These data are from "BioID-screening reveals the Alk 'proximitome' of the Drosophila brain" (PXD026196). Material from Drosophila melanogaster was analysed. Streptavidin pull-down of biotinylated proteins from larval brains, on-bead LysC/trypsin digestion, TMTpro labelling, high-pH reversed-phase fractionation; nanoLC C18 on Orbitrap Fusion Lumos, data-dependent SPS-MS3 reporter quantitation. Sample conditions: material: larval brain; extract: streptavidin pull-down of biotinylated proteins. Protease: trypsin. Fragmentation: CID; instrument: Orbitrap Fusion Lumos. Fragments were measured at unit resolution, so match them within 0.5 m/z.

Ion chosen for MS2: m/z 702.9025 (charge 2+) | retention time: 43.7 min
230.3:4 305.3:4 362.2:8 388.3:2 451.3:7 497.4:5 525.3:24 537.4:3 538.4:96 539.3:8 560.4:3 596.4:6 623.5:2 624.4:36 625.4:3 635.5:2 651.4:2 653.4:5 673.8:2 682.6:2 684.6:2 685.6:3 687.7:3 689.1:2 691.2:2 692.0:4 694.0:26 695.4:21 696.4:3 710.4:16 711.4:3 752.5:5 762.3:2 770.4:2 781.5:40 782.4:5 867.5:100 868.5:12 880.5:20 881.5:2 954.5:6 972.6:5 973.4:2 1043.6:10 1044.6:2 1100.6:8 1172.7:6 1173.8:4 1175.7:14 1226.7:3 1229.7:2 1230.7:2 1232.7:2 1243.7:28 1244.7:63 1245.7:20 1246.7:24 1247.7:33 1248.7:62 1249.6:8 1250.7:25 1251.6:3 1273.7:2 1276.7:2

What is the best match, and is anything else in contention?
  (+304.21)-GYVAGDSK(+304.21) (99%)

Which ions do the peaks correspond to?
362.2 -> b1+; 451.3 -> y1+; 497.4 -> a2+; 525.3 -> b2+; 538.4 -> y2+; 539.3 -> y2+ isotope; 596.4 -> a3+; 624.4 -> b3+; 625.4 -> b3+ isotope; 635.5 -> y3-H2O+; 653.4 -> y3+; 694.0 -> p-H2O++; 695.4 -> b4+; 696.4 -> b4+ isotope; 710.4 -> y4+; 711.4 -> y4+ isotope; 752.5 -> b5+; 781.5 -> y5+; 782.4 -> y5+ isotope; 867.5 -> b6+; 868.5 -> b6+ isotope; 880.5 -> y6+; 881.5 -> y6+ isotope; 954.5 -> b7+; 1043.6 -> y7+; 1044.6 -> y7+ isotope

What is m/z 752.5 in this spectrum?
m/z 752.5 represents b5+, namely the first 5 residues (GYVAG), charge 1+.

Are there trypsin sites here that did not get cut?
It has none.

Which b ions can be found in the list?
b1, b2, b3, b4, b5, b6 and b7.

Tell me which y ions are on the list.
y1, y2, y3, y4, y5, y6 and y7.